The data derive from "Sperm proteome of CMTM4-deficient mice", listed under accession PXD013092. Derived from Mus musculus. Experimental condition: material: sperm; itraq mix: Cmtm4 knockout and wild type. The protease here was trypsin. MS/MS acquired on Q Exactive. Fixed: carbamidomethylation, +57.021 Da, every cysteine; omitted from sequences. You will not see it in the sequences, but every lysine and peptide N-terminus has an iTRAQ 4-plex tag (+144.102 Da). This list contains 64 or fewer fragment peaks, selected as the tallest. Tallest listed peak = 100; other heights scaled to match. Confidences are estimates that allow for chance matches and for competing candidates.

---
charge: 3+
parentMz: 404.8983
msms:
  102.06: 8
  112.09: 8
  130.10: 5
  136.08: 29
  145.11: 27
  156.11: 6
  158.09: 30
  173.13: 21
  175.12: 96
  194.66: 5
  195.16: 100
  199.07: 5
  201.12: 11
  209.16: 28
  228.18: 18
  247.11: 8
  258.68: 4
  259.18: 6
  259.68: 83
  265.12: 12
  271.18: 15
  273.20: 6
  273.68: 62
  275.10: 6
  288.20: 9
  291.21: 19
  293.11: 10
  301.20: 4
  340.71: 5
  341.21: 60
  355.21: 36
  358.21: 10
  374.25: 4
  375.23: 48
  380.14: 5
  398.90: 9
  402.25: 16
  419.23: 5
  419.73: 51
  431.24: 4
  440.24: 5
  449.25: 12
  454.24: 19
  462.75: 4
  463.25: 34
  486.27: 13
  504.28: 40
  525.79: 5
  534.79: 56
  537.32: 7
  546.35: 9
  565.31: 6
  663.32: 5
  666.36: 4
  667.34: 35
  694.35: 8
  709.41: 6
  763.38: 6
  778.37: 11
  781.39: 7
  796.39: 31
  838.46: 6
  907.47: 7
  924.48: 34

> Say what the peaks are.
imm(E) at 102.06, imm(R-17) at 112.09, imm(Y) at 136.08, cleaved tag at 145.11, y1-17 at 158.09, internal-SL-28 at 173.13, y1 at 175.12, internal-SL at 201.12, b1^2 at 209.16, internal-EY-28 at 265.12, y2-17 at 271.18, b2^2 at 273.68, internal-EY-18 at 275.10, y2 at 288.20, internal-EY at 293.11, b3^2 at 355.21, y3-17 at 358.21, y3 at 375.23, internal-YES at 380.14, precursor-18^3 at 398.90, b4^2 at 419.73, b5-18^2 at 454.24, b5^2 at 463.25, y4-18 at 486.27, y4 at 504.28, b2 at 546.35, y5 at 667.34, b3 at 709.41, y6-18 at 778.37, y6 at 796.39, b4 at 838.46, b5-18 at 907.47

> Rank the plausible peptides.
KEYESLR (prob. 0.99)